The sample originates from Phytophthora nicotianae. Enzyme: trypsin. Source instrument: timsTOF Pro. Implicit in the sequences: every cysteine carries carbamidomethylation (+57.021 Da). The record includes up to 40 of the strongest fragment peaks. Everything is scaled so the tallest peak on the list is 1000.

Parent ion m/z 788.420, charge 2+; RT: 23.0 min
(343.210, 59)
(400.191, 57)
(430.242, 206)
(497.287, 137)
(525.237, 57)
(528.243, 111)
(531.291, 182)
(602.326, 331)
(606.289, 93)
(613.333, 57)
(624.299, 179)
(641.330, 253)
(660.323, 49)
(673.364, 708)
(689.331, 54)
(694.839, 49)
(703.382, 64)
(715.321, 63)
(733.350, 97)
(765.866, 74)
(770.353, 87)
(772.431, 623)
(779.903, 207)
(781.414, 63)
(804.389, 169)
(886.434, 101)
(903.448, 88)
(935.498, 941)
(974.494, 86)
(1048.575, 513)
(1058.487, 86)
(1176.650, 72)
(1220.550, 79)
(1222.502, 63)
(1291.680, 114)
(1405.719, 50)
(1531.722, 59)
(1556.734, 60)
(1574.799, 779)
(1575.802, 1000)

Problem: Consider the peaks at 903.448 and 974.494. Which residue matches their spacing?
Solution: The spacing of 71.046 matches alanine (A), whose residue mass is 71.037.

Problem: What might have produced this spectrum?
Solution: AVDNQLYVAATSPAR, 0.90

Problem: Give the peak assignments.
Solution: y3 at 343.210, y4 at 430.242, y5 at 531.291, y6 at 602.326, y7 at 673.364, y8 at 772.431, y9 at 935.498, y10 at 1048.575, y11 at 1176.650, y13 at 1405.719, b5 at 528.243, b6 at 641.330, b7 at 804.389, b8 at 903.448, b9 at 974.494, y13-NH3²⁺ at 694.839, b6-NH3 at 624.299, b8-NH3 at 886.434, a6 at 613.333, parent-NH3²⁺ at 779.903

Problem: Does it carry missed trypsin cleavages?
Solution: It has none.